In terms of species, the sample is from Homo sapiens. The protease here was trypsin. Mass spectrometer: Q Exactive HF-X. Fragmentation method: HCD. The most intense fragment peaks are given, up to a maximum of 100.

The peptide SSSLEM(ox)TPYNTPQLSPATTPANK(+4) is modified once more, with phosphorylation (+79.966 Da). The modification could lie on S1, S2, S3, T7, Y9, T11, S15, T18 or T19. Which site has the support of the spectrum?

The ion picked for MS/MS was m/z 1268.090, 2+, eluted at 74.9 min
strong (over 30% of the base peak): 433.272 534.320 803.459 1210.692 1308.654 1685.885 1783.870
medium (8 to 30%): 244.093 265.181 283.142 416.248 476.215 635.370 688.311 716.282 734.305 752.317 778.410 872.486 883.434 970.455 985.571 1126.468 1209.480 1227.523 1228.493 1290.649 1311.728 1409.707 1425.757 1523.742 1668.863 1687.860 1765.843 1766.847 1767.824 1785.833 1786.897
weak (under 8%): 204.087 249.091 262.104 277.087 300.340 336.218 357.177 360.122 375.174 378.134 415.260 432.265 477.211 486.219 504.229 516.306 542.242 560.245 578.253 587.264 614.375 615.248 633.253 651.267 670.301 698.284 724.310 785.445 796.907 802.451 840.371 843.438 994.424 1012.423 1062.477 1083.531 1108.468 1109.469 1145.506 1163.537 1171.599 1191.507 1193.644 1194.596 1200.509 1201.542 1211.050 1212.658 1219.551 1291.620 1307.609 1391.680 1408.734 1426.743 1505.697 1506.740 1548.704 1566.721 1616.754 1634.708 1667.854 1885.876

The signal assigned to y6 at 635.370 and y8 at 803.459 is compatible with S15 and not with T18. On the basis of y9 at 970.455, b11 at 1227.523 and y12 at 1308.654, the site that fits is S15, not T11. The assignment to S15 agrees with y5 at 534.320, y6 at 635.370 and y8 at 803.459, while the assignment to T19 does not. With the modification at S15, the peptide reads SSSLEM(ox)TPYNTPQLS(ph)PATTPANK(+4).

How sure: 99%
Peak labels: 265.18 = y2, 336.22 = y3, 433.27 = y4, 534.32 = y5, 635.37 = y6, 803.46 = y8, 970.46 = y9, 1083.53 = y10, 1308.65 = y12, 1409.71 = y13, 1523.74 = y14, 1783.87 = y16, 262.10 = b3, 504.23 = b5, 651.27 = b6, 752.32 = b7, 1012.42 = b9, 1126.47 = b10, 1227.52 = b11, 415.26 = y4-H2O, 416.25 = y4-NH3, 516.31 = y5-H2O, 785.45 = y8-H2O, 872.49 = y9-H3PO4, 985.57 = y10-H3PO4, 1290.65 = y12-H2O, 1291.62 = y12-NH3, 1311.73 = y13-H3PO4, 1391.68 = y13-H2O, 1425.76 = y14-H3PO4, 1685.89 = y16-H3PO4, 1765.84 = y16-H2O, 1766.85 = y16-NH3, 843.44 = y16-H3PO4²⁺, 883.43 = y16-H2O²⁺, 244.09 = b3-H2O, 357.18 = b4-H2O, 486.22 = b5-H2O, 633.25 = b6-H2O, 688.31 = b7-CH4SO, 734.31 = b7-H2O, 994.42 = b9-H2O, 1062.48 = b10-CH4SO, 1108.47 = b10-H2O, 1548.70 = b14-NH3, 249.09 = int(M(ox)T), 277.09 = int(EM(ox)), 283.14 = int(PAN), 360.12 = int(EM(ox)T-H2O), 378.13 = int(EM(ox)T), 476.22 = int(TPYN), 1109.47 = b10-H2O 13C